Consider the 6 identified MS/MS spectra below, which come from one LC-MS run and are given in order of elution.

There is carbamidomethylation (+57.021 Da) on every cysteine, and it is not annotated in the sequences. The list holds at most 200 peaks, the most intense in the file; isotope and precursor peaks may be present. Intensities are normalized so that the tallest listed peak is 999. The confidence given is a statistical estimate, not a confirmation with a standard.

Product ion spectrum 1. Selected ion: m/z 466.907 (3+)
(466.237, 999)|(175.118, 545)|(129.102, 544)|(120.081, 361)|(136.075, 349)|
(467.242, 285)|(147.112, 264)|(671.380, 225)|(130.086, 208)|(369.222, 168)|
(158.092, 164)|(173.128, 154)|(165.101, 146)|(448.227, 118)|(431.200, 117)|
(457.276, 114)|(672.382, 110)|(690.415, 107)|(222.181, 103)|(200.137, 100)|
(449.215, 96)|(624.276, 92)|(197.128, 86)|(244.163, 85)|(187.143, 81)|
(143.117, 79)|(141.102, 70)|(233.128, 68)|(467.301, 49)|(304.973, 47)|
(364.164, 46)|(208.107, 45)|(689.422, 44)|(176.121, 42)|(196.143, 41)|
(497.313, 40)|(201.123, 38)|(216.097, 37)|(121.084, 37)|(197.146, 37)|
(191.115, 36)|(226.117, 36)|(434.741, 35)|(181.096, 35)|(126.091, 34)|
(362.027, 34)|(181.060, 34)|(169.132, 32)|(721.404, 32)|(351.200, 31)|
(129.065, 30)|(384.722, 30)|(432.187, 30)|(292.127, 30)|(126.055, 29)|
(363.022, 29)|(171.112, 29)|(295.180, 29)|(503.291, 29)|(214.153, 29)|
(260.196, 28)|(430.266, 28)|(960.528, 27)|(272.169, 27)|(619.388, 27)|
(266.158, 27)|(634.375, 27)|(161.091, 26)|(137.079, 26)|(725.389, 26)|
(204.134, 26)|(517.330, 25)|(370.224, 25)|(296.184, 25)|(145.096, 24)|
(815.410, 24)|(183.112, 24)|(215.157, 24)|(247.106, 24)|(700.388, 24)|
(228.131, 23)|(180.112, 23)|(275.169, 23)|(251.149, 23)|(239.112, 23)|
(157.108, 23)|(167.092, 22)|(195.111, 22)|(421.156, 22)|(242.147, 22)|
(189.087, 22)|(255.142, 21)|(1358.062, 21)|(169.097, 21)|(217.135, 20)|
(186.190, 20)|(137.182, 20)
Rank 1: SQSDIFSHKPPR
Confidence in the match: high
Mods: none
Elemental formula: C61H95N19O19
Monoisotopic mass: 1397.7052 Da
Source protein: Dual specificity testis-specific protein kinase 2 (Tesk2, Q8VCT9)
Residues whose order the peaks leave open: S1-Q2, S3-I5
Explained peaks: imm. F (120.08), imm. F M+1 (121.08), y1-H2O (157.11), y1-NH3 (158.09), y1 (175.12), y1 M+1 (176.12), b2 (216.10), y2-NH3 (255.14), y2 (272.17), y3 (369.22), y3 M+1 (370.22), y7++ (434.74), y4 (497.31), y5 (634.38), y6 (721.40)

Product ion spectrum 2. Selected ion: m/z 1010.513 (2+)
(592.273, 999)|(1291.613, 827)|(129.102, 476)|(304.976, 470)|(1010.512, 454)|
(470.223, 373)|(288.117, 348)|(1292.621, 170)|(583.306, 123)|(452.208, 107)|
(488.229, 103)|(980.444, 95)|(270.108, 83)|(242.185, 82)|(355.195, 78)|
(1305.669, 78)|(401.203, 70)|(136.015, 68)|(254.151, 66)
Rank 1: ATDLSLKPTLSATEPCSTK
Confidence in the match: fairly high
Mods: only the fixed ones
Elemental formula: C85H146N22O32S
Monoisotopic mass: 2019.0194 Da
Source protein: Remodeling and spacing factor 1 (Rsf1, E9PWW9)
Residues whose order the peaks leave open: A1-D3, L6-K7, P8-L10, S11-E14, P15-K19
Explained peaks: y1-H2O (129.10), internal LK (242.19), b3-H2O (270.11), b3 (288.12), b4 (401.20), b5-H2O (470.22), b5 (488.23), b6-H2O (583.31), y5 (592.27), y9 (980.44), parent++ (1010.51), y12 (1291.61), y12 M+1 (1292.62)

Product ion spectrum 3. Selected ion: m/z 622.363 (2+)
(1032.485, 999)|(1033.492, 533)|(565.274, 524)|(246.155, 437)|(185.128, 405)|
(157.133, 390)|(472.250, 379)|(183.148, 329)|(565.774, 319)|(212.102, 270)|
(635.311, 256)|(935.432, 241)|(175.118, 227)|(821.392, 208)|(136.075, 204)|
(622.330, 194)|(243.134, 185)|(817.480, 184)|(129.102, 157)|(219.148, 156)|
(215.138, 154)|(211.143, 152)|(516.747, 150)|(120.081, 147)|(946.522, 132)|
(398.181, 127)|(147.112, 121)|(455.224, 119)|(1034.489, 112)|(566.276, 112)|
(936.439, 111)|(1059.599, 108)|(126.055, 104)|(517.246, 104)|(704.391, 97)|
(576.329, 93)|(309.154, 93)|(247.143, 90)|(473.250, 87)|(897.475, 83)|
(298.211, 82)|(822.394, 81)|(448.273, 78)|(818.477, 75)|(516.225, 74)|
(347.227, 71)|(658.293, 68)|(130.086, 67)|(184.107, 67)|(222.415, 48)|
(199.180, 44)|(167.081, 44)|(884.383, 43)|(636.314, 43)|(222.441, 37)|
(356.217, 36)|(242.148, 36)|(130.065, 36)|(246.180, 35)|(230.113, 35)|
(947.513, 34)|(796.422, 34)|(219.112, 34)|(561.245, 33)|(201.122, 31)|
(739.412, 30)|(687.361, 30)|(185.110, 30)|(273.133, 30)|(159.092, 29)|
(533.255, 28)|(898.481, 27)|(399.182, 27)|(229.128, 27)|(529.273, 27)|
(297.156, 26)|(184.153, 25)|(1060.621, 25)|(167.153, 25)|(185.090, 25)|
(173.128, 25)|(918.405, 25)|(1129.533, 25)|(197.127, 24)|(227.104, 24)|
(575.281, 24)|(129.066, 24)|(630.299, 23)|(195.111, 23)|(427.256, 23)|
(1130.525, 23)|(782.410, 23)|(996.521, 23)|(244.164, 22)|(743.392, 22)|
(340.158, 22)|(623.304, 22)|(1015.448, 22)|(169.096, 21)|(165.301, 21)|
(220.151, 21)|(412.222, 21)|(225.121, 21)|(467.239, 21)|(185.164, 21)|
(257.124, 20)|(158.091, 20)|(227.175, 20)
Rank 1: ALLELQQTTVK
Confidence in the match: high
Mods: none
Elemental formula: C55H98N14O18
Monoisotopic mass: 1242.7184 Da
Source protein: BRCA2-interacting transcriptional repressor EMSY (Emsy, Q8BMB0)
Residues whose order the peaks leave open: A1-L2
Explained peaks: y1-H2O (129.10), y1-NH3 (130.09), y1 (147.11), a2 (157.13), b2 (185.13), y2 (246.18), b3 (298.21), y3 (347.23), internal LLE (356.22), b4 (427.26), y4 (448.27), y5 (576.33), y6-NH3 (687.36), y6 (704.39), y7 (817.48), y7 M+1 (818.48), y8 (946.52), y9 (1059.60)
Probable co-eluting peptide: IPPNWYPEAR, 2+, precursor 621.81. Ions: y1 (175.12), b2 (211.14), y2 (246.16), y4 (472.25), y5 (635.31), y6 (821.39), y7 (935.43), y8 (1032.49), y9 (1129.53)

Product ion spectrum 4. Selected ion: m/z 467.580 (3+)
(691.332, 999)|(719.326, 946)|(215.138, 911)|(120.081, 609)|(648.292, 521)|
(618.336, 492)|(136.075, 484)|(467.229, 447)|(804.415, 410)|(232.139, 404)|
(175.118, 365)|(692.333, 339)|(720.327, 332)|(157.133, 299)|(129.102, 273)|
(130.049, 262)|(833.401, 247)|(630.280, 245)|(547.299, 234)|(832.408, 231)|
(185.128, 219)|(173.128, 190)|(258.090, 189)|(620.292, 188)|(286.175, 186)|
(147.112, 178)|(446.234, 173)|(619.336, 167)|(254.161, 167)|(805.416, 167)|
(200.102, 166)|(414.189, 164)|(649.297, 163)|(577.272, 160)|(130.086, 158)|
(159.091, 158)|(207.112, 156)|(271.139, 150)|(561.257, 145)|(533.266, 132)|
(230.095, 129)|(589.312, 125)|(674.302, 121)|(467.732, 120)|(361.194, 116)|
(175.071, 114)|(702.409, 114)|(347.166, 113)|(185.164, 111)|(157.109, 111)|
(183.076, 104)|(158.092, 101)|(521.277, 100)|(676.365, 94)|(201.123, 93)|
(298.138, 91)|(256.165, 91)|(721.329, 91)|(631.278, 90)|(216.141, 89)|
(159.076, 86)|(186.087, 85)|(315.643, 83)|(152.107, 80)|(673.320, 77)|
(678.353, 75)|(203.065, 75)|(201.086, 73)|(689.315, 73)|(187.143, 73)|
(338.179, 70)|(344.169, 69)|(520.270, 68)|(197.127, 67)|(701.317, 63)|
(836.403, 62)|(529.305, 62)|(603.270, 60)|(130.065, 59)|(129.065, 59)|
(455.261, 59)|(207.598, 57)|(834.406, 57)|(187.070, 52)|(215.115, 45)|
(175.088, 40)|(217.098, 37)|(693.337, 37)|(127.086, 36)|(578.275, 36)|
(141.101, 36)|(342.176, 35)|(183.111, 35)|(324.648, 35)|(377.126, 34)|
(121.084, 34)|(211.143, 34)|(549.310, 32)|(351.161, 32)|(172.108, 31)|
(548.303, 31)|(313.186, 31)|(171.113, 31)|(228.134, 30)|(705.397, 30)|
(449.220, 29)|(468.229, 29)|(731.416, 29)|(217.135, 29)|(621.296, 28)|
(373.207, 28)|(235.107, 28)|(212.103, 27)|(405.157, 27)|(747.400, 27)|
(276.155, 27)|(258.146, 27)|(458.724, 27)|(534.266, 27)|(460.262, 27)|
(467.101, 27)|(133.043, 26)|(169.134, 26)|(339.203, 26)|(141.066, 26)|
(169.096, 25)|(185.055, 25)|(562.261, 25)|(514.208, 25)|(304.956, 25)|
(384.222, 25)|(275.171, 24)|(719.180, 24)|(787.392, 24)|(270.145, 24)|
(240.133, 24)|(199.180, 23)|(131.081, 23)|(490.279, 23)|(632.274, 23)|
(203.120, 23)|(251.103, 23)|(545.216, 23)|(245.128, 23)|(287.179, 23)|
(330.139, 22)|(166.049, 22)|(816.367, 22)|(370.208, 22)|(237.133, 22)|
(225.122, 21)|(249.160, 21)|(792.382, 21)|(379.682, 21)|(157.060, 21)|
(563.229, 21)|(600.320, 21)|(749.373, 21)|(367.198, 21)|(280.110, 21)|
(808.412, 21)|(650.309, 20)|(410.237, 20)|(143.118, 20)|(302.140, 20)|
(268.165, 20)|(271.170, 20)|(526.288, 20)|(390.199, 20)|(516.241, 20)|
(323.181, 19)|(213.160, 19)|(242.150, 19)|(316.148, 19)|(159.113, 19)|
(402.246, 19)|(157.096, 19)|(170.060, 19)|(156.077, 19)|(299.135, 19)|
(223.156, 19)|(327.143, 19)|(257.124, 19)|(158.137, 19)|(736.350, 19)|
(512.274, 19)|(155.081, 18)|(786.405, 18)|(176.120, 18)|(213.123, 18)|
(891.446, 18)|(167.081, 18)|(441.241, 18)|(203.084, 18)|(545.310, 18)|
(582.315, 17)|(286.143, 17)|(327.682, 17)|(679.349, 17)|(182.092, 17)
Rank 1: AQAIAIGQAMVDGR
Confidence in the match: fairly high
Mods: none
Elemental formula: C58H101N19O19S
Monoisotopic mass: 1399.7242 Da
Source protein: 1-phosphatidylinositol 3-phosphate 5-kinase (Pikfyve, Q9Z1T6)
Residues whose order the peaks leave open: A1-Q2, I6-A9
Explained peaks: y1-H2O (157.11), y1-NH3 (158.09), a2 (172.11), y1 (175.12), y1 M+1 (176.12), b2-H2O (182.09), b2-NH3 (183.08), b2 (200.10), y2-NH3 (215.12), y2 (232.14), b3 (271.14), y3-NH3 (330.14), y3 (347.17), b4-NH3 (367.20), y7-H2O++ (379.68), b4 (384.22), y4 (446.23), b5 (455.26), y5 (577.27), y5 M+1 (578.28), y8-NH3 (816.37)

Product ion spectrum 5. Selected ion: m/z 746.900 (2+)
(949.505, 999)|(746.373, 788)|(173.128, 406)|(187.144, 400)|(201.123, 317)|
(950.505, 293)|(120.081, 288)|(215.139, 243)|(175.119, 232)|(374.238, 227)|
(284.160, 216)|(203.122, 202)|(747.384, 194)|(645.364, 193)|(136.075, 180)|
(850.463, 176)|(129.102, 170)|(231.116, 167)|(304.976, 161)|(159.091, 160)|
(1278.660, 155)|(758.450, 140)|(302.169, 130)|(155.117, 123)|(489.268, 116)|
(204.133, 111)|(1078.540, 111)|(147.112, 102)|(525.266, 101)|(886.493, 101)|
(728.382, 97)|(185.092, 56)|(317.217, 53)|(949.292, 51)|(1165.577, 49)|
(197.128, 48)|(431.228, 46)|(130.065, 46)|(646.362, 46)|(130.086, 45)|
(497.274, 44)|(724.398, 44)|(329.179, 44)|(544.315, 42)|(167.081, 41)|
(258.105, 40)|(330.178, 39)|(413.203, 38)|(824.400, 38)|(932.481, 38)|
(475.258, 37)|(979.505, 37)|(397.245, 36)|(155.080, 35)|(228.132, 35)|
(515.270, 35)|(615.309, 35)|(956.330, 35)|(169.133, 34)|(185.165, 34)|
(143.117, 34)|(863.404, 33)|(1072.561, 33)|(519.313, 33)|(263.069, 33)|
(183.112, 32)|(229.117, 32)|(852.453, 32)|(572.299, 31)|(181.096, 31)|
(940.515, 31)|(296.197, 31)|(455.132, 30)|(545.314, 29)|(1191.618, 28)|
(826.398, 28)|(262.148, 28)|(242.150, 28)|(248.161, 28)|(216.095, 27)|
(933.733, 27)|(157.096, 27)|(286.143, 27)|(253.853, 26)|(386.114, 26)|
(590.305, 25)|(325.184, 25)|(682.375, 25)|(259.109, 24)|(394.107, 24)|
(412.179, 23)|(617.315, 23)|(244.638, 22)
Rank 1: TLSLEPGASLYVSR
Confidence in the match: high
Mods: none
Elemental formula: C66H109N17O22
Monoisotopic mass: 1491.7933 Da
Source protein: Sorting nexin-16 (Snx16, Q8C080)
Residues whose order the peaks leave open: T1-L2, G7-A8, S9-V12
Explained peaks: imm. Y (136.08), y1 (175.12), a2 (187.14), b2-H2O (197.13), b2 (215.14), internal GAS (216.10), y2 (262.15), b3-H2O (284.16), b3 (302.17), internal GASL (329.18), b4-H2O (397.25), y9++ (475.26), y6 (724.40), y8 (852.45), y9-NH3 (932.48), y9 (949.51), y9 M+1 (950.51), y10 (1078.54), y11 (1191.62), y12 (1278.66)

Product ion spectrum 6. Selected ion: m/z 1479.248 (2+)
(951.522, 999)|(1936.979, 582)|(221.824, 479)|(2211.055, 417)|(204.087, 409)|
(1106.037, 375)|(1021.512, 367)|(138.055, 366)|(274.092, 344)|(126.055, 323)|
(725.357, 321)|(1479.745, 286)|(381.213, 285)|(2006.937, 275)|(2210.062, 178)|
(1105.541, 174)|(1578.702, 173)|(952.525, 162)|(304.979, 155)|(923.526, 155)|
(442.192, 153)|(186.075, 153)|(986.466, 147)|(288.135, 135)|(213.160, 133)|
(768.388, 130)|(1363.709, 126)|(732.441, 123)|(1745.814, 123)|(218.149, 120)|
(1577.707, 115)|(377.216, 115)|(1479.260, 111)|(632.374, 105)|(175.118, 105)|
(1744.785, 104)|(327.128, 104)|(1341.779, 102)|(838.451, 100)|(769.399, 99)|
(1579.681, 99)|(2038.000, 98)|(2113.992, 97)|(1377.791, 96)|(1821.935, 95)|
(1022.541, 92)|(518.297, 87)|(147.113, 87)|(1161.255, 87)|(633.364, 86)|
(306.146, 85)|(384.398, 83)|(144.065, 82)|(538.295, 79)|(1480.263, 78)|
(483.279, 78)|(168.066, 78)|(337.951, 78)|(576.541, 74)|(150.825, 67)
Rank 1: DRPAAVDLLPPMSPLTFDPVSEEVYAK
Confidence in the match: fairly high
Mods: none
Elemental formula: C134H209N31O42S
Monoisotopic mass: 2956.4892 Da
Residues whose order the peaks leave open: D1-D7, P10-S13, P14-F17, P19-V24
Explained peaks: y1 (147.11), y2 (218.15), y3 (381.21), b7 (725.36), b8 (838.45), a9 (923.53), b9 (951.52), b9 M+1 (952.53), y9 (1021.51), b13 (1363.71), b17 (1821.94), b18 (1936.98), y18 (2006.94)

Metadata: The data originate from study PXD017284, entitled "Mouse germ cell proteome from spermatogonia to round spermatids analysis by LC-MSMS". Biological source: Mus musculus. Conditions of this sample: material: male germ cells; fraction: fraction 3. The protease here was trypsin. Setup: Q Exactive HF, HCD.